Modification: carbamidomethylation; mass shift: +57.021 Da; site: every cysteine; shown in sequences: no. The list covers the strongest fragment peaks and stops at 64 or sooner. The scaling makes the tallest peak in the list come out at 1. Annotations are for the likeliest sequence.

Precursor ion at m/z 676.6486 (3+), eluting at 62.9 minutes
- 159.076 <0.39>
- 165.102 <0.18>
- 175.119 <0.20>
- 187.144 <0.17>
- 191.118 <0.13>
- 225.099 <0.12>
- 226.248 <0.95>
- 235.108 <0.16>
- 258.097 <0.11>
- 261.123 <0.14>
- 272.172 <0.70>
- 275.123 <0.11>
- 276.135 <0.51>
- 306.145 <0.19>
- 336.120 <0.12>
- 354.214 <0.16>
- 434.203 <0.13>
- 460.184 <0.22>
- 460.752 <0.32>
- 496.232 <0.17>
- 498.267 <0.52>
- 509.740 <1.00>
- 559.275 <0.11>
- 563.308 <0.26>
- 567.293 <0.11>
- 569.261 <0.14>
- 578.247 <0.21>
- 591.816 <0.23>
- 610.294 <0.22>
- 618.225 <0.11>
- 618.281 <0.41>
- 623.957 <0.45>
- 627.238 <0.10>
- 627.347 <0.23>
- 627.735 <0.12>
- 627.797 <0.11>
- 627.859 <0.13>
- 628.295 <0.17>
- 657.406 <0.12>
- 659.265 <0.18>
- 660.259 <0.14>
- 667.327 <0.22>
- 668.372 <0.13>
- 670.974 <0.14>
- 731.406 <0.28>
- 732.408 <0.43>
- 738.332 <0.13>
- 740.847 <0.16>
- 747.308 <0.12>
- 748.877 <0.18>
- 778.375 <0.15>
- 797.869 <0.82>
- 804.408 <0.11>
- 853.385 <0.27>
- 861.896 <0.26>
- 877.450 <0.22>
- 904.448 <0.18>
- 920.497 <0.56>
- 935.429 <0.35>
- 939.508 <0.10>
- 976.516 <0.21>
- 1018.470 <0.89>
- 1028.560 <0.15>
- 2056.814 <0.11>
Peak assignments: {"159.076": "b2", "175.119": "y1", "235.108": "SF internal", "272.172": "y2", "276.135": "FQ internal", "306.145": "b3", "354.214": "PAGK internal", "434.203": "b4", "460.752": "y9-H3PO4^2", "498.267": "y4", "509.740": "y9^2", "559.275": "y10^2", "567.293": "y5-H3PO4", "623.957": "y16^3", "660.259": "b6-NH3", "670.974": "p-NH3^3", "740.847": "y13^2", "748.877": "y14-H3PO4^2", "797.869": "y14^2", "853.385": "y15-NH3^2", "861.896": "y15^2", "920.497": "y9-H3PO4", "935.429": "y16^2", "1018.470": "y9"}
Candidate: SAFQNESFVPAGKS[+79.9663]PEPR
Chance of being right: 99%
Theoretical neutral mass: 2026.9150 Da; Precursor mass error: +4.4 ppm; Bonds covered: 9 of 17; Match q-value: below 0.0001; Residues the ladder does not order: S1-A2, E6-F8, P10-S14, P15-E16

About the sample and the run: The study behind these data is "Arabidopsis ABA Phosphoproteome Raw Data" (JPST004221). Organism(s): Arabidopsis thaliana. Conditions of this sample: strain: Col-0; genotype: wild type; material: root; treatment: abscisic acid (ABA); dose: 50 µM; time: 0 min; extract: phosphopeptide enrichment (HAMMOC). The proteins were cleaved with trypsin. The instrument in this experiment was Q Exactive; ions were fragmented by HCD.